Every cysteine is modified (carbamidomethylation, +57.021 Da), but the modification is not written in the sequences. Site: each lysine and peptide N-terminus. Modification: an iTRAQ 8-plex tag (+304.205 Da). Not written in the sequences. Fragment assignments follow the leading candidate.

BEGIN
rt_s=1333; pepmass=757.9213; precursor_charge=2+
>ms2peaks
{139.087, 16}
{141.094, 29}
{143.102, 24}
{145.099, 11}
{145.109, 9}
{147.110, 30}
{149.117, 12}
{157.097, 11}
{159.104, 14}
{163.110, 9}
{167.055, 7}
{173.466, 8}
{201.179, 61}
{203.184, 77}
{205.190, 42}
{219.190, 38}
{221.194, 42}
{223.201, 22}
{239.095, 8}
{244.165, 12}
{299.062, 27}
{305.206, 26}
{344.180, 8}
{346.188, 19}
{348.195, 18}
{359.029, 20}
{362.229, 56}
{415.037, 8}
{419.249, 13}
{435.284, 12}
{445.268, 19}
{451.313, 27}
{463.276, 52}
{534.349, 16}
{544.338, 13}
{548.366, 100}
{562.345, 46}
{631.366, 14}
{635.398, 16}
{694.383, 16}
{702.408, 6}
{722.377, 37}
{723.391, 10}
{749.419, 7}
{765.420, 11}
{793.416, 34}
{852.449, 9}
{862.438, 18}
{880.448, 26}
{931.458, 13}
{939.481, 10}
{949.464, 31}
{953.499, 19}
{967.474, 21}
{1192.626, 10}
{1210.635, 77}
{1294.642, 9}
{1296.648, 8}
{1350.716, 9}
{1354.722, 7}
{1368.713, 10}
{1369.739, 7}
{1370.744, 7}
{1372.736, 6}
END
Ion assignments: 451.313 (y1), 548.366 (y2), 635.398 (y3), 953.499 (y6), 362.229 (b1), 463.276 (b2), 562.345 (b3), 722.377 (b4), 793.416 (b5), 880.448 (b6), 967.474 (b7), 445.268 (b2-18), 544.338 (b3-18), 862.438 (b6-18), 949.464 (b7-18), 435.284 (a2), 534.349 (a3), 694.383 (a4), 765.420 (a5), 852.449 (a6), 939.481 (a7), 749.419 (precursor-17^2+)
First choice: GTVCASSPK
Probability: 99%
Other candidates: n/a
Elemental formula: C50[13C]14H111N17[15N]2O20S | Calculated mass: 1513.8384 Da | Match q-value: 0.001

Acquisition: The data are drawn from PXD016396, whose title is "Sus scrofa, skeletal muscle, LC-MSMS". Sample organism: Sus scrofa domesticus. Proteins were subjected to digestion with trypsin. Instrument: Orbitrap Fusion, HCD.